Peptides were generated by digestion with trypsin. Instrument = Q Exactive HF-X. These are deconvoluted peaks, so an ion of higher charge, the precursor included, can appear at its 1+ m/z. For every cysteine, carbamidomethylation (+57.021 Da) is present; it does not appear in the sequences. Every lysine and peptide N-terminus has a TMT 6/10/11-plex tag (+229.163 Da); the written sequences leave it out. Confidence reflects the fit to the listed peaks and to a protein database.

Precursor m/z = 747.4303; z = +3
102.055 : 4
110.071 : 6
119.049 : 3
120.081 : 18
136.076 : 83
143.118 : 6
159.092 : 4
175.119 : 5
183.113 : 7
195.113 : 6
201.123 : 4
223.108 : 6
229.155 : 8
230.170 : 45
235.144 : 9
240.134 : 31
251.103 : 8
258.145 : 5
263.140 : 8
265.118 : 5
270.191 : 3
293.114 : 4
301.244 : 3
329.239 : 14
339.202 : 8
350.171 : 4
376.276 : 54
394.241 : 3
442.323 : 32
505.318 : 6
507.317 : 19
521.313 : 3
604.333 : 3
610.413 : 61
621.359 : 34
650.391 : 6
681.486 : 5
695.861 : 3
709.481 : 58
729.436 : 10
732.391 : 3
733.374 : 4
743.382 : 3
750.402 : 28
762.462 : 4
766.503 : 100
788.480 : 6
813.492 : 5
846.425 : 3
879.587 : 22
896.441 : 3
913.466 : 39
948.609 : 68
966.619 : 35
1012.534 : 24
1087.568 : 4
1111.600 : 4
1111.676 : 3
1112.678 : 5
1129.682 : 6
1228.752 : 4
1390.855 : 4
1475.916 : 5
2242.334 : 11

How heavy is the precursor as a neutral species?
The calculation (m/z − 1.00728) × 3 returns 2239.269 Da.

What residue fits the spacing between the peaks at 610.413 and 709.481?
gap=99.068; residue=valine (V); residue mass=99.068

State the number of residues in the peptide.
16 residues in total.

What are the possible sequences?
VLPAVGISYVVYENMK
Confidence: firm, 99%

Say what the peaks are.
immonium E	102.06
immonium Y	136.08
int(IS-H2O)	183.11
int(IS)	201.12
int(SY-CO)	223.11
cleaved tag	230.17
int(YV-CO)	235.14
int(GIS-H2O)	240.13
int(SY)	251.10
int(GIS)	258.15
int(YV)	263.14
int(YE-CO)	265.12
int(YE)	293.11
a1	301.24
b1	329.24
int(SYV)	350.17
y1	376.28
b2	442.32
y2	507.32
y3-NH3	604.33
b4	610.41
y3	621.36
a5	681.49
b5	709.48
y4-H2O	732.39
y4-NH3	733.37
y4	750.40
b6	766.50
b7	879.59
y5-NH3	896.44
y5	913.47
b8-H2O	948.61
b8	966.62
y6	1012.53
y7	1111.60
b9-H2O	1111.68
b9	1129.68
b10	1228.75

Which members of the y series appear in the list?
y1, y2, y3, y4, y5, y6 and y7.

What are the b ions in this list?
b1, b2, b4, b5, b6, b7, b8, b9 and b10.

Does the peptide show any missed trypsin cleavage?
No site was missed.

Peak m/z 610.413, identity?
The ion b4 accounts for m/z 610.413: the first 4 residues (VLPA), charge 1+.